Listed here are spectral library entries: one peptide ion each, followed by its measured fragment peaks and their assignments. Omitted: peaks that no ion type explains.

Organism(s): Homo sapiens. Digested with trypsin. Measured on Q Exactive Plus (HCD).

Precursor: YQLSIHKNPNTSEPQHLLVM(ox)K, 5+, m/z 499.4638
756.445,12 "y6"
697.036,7 "y18+++"
619.387,9 "y5"
599.323,6 "y10++"
546.800,5 "y9-H2O++"
506.304,9 "y4"
491.283,28 "y8++"
459.287,7 "y8-CH4SO++"
393.217,6 "y3"
378.727,9 "y6++"
294.147,13 "y2"
292.130,16 "b2"
275.103,8 "b2-NH3"
230.150,5 "y2-CH4SO"
147.113,10 "y1"
136.076,100 "imm Y"
130.086,10 "y1-NH3"
129.102,25 "y1-H2O"
110.071,23 "imm H"
Estimated confidence: high, 99%

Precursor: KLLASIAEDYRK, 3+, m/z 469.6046
1052.535,16 "y9"
981.487,21 "y8"
894.468,16 "y7"
781.387,100 "y6"
710.348,65 "y5"
583.318,23 "y10++"
581.307,48 "y4"
513.340,43 "b5"
495.329,17 "b5-H2O"
491.254,14 "y8++"
466.282,60 "y3"
391.194,27 "y6++"
147.113,19 "y1"
136.076,22 "imm Y"
130.086,16 "y1-NH3"
129.102,56 "y1-H2O"
102.055,8 "imm E"
Estimated confidence: high, 99%

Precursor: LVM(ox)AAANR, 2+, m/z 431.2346
748.377,7 "y7"
684.384,11 "y7-CH4SO"
649.309,62 "y6"
585.310,100 "y6-CH4SO"
502.273,76 "b5"
399.237,5 "parent-CH4SO++"
374.693,6 "y7++"
360.196,24 "b3"
342.693,12 "y7-CH4SO++"
325.157,6 "y6++"
293.159,19 "y6-CH4SO++"
289.162,4 "y2"
272.137,3 "y2-NH3"
213.160,21 "b2"
185.165,64 "a2"
175.119,16 "y1"
158.092,3 "y1-NH3"
Estimated confidence: high, 99%